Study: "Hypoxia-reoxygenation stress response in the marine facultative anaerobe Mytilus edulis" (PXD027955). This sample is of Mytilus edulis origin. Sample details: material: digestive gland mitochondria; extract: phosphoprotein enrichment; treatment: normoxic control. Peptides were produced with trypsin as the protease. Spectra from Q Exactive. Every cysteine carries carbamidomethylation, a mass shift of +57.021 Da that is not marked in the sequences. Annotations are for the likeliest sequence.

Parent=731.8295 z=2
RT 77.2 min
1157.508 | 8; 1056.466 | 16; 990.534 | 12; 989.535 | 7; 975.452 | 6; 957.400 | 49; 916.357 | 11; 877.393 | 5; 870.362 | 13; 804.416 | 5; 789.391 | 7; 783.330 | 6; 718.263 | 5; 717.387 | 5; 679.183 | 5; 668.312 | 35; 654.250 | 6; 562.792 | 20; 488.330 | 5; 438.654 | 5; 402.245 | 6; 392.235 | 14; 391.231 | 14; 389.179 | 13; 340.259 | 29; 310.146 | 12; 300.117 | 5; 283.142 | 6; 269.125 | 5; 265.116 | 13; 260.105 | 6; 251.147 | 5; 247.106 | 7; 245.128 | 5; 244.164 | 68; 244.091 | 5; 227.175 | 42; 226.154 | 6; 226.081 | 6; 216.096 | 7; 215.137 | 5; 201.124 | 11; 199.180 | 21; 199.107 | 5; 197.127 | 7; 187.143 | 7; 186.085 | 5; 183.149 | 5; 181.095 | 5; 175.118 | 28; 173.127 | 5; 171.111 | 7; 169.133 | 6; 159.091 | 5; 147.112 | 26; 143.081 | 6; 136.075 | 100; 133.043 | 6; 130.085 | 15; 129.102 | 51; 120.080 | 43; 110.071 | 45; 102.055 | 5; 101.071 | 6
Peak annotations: 136.075 Y immonium; 143.081 b2; 159.091 W immonium; 175.118 y1; 389.179 b4-H2O; 668.312 y5; 783.330 y6; 870.362 y7; 957.400 y8; 1056.466 y9; 1157.508 y10
Top candidate: AAYTVSSN(+0.98)GWYSR [99%]
Formula: C65H91N17O22; Calculated monoisotopic mass: 1461.6525 Da; Mass error: -5.5 ppm; Intensity explained: 30%; Bond coverage: 8 of 12; Observed mass: 1461.644 Da